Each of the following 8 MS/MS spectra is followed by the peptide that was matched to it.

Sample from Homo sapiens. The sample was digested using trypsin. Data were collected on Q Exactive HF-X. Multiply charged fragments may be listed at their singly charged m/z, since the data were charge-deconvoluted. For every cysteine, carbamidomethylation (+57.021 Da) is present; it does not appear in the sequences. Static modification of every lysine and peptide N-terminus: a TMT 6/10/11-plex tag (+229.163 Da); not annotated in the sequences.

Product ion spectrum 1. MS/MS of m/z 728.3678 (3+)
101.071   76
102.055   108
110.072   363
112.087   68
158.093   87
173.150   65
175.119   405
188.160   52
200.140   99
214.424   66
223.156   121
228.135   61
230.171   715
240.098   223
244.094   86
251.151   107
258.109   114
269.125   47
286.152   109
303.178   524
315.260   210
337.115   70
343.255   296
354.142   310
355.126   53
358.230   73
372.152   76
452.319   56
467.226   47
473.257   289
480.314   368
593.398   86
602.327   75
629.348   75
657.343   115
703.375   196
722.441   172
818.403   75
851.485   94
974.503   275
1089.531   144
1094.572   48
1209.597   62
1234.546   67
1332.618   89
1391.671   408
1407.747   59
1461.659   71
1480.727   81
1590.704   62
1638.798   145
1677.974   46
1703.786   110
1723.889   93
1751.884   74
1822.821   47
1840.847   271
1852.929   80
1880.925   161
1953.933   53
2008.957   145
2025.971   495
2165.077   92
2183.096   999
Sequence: IHIEENEDRDTGLEQR
ID confidence: 0.99
Close rivals: none found
Theoretical neutral mass: 2182.0817 Da
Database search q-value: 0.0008
Neutral mass: 2182.082 Da
Fragment ions: 2183.10 precursor, 230.17 intact tag, 303.18 y2, 175.12 y1, 480.31 b2, 110.07 imm H, 343.26 b1, 974.50 y8, 1840.85 y15, 240.10 EQ-H2O internal, 315.26 a1, 703.38 y6, 722.44 b4, 1880.93 b14, 1638.80 b12, 1089.53 y9, 223.16 HI-CO internal, 258.11 EQ internal, 1703.79 y14, 286.15 y2-NH3, 102.06 imm E, 251.15 HI internal, 851.49 b5, 1723.89 a13, 1332.62 y11, 158.09 y1-NH3, 593.40 b3, 244.09 EN internal, 1480.73 b10, 1852.93 a14, 101.07 imm Q, 602.33 y5, 818.40 y7, 1751.88 b13, 1461.66 y12, 112.09 imm R-NH3, 1590.70 y13, 1209.60 b8, 452.32 a2, 1094.57 b7, 1822.82 y15-H2O

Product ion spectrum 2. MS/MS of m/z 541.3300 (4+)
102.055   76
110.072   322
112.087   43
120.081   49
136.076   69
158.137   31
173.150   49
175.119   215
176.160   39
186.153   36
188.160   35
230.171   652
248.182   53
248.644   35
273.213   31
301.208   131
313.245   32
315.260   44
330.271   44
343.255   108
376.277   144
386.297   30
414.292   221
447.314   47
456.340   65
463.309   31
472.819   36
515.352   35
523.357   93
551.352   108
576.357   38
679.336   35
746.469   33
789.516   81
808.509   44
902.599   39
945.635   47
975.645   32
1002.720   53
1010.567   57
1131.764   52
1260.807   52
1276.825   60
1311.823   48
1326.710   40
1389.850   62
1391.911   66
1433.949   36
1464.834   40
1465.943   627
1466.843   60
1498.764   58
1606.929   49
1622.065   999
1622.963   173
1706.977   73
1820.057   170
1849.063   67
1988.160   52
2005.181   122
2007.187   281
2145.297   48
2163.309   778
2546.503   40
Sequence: ILTSEEEEKLKR
ID confidence: 0.90
Close rivals: none found
Theoretical neutral mass: 2161.2927 Da
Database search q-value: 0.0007
Neutral mass: 2161.291 Da
Fragment ions: 230.17 intact tag, 175.12 y1, 1820.06 y11, 343.26 b1, 102.06 imm E, 1706.98 y10, 456.34 b2, 1389.85 y7, 1002.72 y4, 1260.81 y6, 1131.76 y5, 315.26 a1, 112.09 imm R-NH3, 515.35 y2-NH3

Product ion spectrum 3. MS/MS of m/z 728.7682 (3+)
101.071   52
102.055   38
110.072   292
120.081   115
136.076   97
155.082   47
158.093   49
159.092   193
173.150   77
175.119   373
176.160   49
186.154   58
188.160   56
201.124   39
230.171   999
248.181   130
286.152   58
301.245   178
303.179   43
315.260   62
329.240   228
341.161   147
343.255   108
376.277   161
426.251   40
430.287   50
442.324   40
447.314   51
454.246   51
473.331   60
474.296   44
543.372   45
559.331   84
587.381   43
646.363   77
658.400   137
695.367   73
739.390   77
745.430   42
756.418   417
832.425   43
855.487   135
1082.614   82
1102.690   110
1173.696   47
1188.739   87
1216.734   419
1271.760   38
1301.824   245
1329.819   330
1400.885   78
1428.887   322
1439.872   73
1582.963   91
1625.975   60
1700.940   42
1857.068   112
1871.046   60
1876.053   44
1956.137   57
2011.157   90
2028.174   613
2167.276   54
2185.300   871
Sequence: VTESVKNIVPGWLQR
ID confidence: 0.99
Close rivals: none found
Theoretical neutral mass: 2183.2832 Da
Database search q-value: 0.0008
Neutral mass: 2183.283 Da
Fragment ions: 230.17 intact tag, 1216.73 b7, 756.42 y6, 175.12 y1, 1329.82 b8, 1428.89 b9, 1301.82 a8, 329.24 b1, 159.09 imm W, 301.25 a1, 341.16 PGW internal, 855.49 y7, 1102.69 b6, 1582.96 b11, 1188.74 a7, 559.33 b3, 1082.61 y9, 1400.89 a9, 646.36 b4, 739.39 y6-NH3, 1439.87 y10, 1625.98 y12, 286.15 y2-NH3, 101.07 imm Q, 454.25 PGWL internal, 430.29 b2, 158.09 y1-NH3, 303.18 y2, 745.43 b5, 102.06 imm E

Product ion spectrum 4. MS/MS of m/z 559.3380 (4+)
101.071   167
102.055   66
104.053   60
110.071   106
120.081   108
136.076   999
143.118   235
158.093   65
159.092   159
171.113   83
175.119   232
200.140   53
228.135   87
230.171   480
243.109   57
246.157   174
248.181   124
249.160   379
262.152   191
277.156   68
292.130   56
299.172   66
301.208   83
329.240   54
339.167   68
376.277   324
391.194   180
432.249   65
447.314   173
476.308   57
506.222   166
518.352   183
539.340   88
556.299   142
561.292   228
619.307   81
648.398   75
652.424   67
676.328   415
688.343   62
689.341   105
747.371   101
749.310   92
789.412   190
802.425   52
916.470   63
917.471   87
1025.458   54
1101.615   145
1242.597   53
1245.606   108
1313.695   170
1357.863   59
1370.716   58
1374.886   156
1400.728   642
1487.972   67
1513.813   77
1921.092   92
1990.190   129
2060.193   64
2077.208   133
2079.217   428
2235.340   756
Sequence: AMEWITAKLKEAR
ID confidence: 0.90
Close rivals: none found
Theoretical neutral mass: 2233.3225 Da
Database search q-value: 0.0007
Neutral mass: 2233.323 Da
Fragment ions: 230.17 intact tag, 175.12 y1, 561.29 b3, 246.16 y2, 159.09 imm W, 1374.89 y8, 747.37 b4, 301.21 b1, 1487.97 y9, 102.06 imm E, 158.09 y1-NH3, 432.25 b2, 104.05 imm M, 1357.86 y8-NH3

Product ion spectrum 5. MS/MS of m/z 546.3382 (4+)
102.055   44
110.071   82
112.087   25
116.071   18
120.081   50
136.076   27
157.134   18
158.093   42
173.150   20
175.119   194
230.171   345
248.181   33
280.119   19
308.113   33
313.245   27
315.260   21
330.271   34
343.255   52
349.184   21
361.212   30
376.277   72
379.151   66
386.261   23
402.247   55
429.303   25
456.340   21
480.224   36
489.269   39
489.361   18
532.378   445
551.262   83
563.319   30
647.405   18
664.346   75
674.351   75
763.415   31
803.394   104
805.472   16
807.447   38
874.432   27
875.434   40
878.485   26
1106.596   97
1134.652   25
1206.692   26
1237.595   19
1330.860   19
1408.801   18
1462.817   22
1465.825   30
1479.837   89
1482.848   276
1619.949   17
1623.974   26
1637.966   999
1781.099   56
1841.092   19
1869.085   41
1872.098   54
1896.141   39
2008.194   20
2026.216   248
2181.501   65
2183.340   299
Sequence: LIFKGQYKDNIR
ID confidence: 0.90
Close rivals: none found
Theoretical neutral mass: 2181.3242 Da
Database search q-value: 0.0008
Neutral mass: 2181.324 Da
Fragment ions: 230.17 intact tag, 175.12 y1, 1781.10 b9, 402.25 y3, 343.26 b1, 120.08 imm F, 158.09 y1-NH3, 136.08 imm Y, 112.09 imm R-NH3, 315.26 a1, 456.34 b2

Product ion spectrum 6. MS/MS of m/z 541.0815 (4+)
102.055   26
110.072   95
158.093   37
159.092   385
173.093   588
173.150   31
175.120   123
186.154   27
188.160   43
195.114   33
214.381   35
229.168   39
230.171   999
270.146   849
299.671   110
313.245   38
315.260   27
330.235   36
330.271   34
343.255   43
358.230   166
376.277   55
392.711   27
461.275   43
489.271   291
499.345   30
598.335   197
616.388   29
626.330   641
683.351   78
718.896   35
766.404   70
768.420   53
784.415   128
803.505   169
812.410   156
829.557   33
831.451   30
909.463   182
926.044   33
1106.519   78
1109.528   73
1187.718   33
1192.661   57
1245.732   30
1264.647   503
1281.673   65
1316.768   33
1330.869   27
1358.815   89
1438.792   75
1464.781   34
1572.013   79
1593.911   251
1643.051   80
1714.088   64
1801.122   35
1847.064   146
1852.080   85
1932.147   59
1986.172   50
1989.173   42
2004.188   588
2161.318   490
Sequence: TKDLGKLQAASWR
ID confidence: 0.90
Close rivals: none found
Theoretical neutral mass: 2160.2988 Da
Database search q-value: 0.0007
Neutral mass: 2160.297 Da
Fragment ions: 230.17 intact tag, 2161.32 precursor, 159.09 imm W, 803.51 b3, 175.12 y1, 1358.82 y10, 1643.05 b9, 1572.01 b8, 1714.09 b10, 158.09 y1-NH3, 1801.12 b11, 1245.73 y9, 831.45 y7, 1330.87 b6

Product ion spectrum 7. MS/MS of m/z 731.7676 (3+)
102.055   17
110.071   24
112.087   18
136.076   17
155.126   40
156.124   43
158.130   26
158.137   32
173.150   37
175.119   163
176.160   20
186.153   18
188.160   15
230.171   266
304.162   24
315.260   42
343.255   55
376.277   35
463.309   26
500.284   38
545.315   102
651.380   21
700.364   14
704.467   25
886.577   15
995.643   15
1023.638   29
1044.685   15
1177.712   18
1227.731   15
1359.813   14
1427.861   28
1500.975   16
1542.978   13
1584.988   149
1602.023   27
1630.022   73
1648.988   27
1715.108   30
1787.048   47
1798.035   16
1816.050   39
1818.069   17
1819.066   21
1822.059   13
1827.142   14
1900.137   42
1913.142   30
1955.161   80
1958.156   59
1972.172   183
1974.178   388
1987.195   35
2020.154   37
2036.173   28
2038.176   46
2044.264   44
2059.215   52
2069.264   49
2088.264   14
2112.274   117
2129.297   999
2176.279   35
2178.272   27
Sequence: LSDKGLKAELM[+15.9949]ER
ID confidence: 0.90
Close rivals: none found
Theoretical neutral mass: 2192.2807 Da
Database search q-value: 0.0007
Neutral mass: 2192.281 Da
Fragment ions: 230.17 intact tag, 175.12 y1, 1584.99 y10-CH4SO, 545.32 b3, 1630.02 b9, 343.26 b1, 1787.05 y12-CH4SO, 315.26 a1, 500.28 y4-CH4SO, 1648.99 y10, 1602.02 a9, 304.16 y2, 112.09 imm R-NH3, 102.06 imm E, 1500.98 b8, 1227.73 y9-CH4SO, 700.36 y6-CH4SO

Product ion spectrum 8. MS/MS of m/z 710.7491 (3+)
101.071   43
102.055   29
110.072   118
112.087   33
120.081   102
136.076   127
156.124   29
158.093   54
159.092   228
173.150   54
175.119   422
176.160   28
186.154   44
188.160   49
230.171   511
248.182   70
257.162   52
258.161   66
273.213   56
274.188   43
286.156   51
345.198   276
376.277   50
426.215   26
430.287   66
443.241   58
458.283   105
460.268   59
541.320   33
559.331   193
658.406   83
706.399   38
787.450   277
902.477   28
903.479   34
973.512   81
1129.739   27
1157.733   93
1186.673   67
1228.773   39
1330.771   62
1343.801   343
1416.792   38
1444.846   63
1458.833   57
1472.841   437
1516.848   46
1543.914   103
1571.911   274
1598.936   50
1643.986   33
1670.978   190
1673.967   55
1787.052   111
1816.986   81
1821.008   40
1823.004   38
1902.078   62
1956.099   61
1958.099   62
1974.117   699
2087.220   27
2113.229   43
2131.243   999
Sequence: DLTIQKADEVVWVR
ID confidence: 0.99
Close rivals: none found
Theoretical neutral mass: 2129.2250 Da
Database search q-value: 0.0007
Neutral mass: 2129.225 Da
Fragment ions: 230.17 intact tag, 1472.84 b9, 175.12 y1, 1343.80 b8, 787.45 y6, 345.20 b1, 1571.91 b10, 159.09 imm W, 559.33 b3, 1670.98 b11, 458.28 b2, 1543.91 a10, 1157.73 b6, 658.41 y5, 973.51 y8, 258.16 VW-CO internal, 430.29 a2, 1444.85 a9, 1330.77 y9, 460.27 y3, 443.24 y3-NH3, 1458.83 y10, 158.09 y1-NH3, 257.16 y2-NH3, 286.16 VW internal, 274.19 y2, 101.07 imm Q, 1228.77 b7, 112.09 imm R-NH3, 541.32 b3-H2O, 102.06 imm E, 902.48 y7, 1129.74 a6